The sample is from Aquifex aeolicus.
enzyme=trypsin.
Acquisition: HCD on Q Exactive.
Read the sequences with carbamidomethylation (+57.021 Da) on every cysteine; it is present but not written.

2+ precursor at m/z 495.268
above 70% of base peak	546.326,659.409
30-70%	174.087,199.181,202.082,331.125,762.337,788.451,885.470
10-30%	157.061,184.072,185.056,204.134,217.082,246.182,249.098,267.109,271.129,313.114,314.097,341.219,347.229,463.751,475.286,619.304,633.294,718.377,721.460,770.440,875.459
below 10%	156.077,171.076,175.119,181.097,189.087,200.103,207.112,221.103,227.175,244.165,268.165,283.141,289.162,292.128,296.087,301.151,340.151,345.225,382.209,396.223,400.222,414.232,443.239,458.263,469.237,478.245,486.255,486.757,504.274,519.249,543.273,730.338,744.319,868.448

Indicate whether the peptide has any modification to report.
No modification to report.

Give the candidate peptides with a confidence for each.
{"NSEIAQTVK": "very strong, 99%"}

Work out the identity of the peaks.
174.087 a2
184.072 b2-H2O
185.056 b2-NH3
189.087 int SE-CO
200.103 int AQ
202.082 b2
217.082 int SE
246.182 y2
283.141 int AQT-H2O
301.151 int AQT
313.114 b3-H2O
314.097 b3-NH3
331.125 b3
347.229 y3
400.222 int AQTV
414.232 int IAQT
458.263 y4-NH3
475.286 y4
486.757 precursor-NH3++
546.326 y5
659.409 y6
770.440 y7-H2O
788.451 y7

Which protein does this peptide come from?
Uncharacterized protein aq_1163 (aq_1163, O67227), residues 47 to 55.

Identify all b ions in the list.
b2 and b3.